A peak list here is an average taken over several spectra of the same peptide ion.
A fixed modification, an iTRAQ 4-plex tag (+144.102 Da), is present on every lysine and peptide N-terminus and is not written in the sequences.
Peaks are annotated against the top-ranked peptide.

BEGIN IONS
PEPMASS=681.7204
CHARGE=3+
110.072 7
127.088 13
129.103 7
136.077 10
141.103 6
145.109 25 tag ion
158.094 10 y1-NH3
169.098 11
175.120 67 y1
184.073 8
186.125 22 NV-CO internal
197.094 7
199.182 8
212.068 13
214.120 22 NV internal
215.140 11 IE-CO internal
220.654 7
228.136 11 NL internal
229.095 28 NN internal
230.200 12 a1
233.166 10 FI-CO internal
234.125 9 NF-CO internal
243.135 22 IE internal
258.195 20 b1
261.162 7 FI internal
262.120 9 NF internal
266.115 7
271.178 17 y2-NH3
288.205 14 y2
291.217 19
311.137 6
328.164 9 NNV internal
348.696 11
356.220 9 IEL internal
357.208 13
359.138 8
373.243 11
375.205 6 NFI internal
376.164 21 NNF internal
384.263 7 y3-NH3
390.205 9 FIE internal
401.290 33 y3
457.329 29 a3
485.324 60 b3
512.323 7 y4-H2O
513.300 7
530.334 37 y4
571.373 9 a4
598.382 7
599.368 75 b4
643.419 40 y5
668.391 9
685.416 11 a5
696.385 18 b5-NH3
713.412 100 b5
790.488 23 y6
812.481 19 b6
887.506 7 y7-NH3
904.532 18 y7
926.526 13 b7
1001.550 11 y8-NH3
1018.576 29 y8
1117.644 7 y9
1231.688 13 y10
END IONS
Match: INLNNVNVNNFIELIR (confident, 99%)
Mods: only the fixed ones
Chemical formula: C88[13C]3H151N26[15N]O26
Theoretical neutral mass: 2042.1395 Da
Share of listed intensity explained: 83%
Bonds covered: 14 of 15
Order taken from the database: N2-L3

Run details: Taxonomy: Plasmodium falciparum. Fragmentation by HCD.